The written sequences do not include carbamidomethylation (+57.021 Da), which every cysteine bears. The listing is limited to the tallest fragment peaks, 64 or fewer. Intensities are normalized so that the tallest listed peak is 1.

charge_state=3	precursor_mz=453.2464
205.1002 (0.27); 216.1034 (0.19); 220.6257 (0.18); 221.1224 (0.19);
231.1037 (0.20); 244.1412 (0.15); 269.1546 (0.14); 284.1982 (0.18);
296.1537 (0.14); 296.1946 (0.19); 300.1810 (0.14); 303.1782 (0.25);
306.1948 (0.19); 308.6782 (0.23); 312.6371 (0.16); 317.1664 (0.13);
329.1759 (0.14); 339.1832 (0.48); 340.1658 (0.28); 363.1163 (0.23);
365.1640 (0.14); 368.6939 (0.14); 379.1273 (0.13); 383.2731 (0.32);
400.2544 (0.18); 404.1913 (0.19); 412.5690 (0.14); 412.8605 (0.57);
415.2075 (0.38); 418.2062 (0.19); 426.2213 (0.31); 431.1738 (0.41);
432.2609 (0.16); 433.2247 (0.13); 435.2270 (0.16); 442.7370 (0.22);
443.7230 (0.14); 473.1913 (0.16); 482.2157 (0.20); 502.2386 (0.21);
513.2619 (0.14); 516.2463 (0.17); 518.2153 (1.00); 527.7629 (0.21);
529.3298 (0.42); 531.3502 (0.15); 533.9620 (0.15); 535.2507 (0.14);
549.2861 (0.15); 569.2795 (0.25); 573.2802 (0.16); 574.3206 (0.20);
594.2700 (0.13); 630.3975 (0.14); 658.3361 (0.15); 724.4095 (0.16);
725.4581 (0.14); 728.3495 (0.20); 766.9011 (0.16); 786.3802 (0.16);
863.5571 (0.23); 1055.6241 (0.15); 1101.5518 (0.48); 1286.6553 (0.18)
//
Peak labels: y5 529.3298, b3 431.1738, b4 518.2153, b6 728.3495, b7(2+) 415.2075, b9(2+) 513.2619, y7-H2O 725.4581
Candidate sequences:
  RNCSPLTPVVSK [90%]
PTMs: only the fixed ones
Calculated monoisotopic mass: 1356.7184 Da
Mass error: -0.7 ppm
Matched intensity: 19%
Bond coverage: 5 of 11
Protein: rRNA methyltransferase 1, mitochondrial (MRM1, P25270)
Protein's organism: Saccharomyces cerevisiae
Measured neutral mass: 1356.717 Da

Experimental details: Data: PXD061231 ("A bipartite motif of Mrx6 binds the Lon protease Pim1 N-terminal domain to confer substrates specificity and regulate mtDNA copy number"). organism=Saccharomyces cerevisiae. Sample details: material: mitochondria. The digestion used trypsin. Data acquired on impact II. These are deconvoluted peaks, so an ion of higher charge, the precursor included, can appear at its 1+ m/z.